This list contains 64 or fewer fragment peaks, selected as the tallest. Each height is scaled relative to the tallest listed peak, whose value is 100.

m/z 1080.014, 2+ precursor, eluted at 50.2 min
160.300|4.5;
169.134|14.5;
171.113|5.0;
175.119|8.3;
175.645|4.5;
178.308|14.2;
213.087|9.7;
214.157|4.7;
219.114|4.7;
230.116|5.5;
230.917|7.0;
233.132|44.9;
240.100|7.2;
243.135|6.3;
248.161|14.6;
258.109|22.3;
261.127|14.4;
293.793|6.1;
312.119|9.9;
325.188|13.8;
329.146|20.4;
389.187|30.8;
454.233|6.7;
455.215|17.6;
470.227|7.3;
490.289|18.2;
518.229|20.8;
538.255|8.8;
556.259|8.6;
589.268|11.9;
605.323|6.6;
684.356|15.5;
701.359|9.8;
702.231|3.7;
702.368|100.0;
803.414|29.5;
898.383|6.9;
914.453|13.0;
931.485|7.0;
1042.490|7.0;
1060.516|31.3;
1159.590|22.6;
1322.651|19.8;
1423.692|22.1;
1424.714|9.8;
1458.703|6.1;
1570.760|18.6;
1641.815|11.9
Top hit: no confident match
Observed mass: 2158.013 Da

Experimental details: Sample conditions: organism: Pseudodiploria clivosa; material: coral nubbin (tissue with skeleton). Digestion was done with trypsin. Acquisition instrument: Orbitrap Fusion Lumos.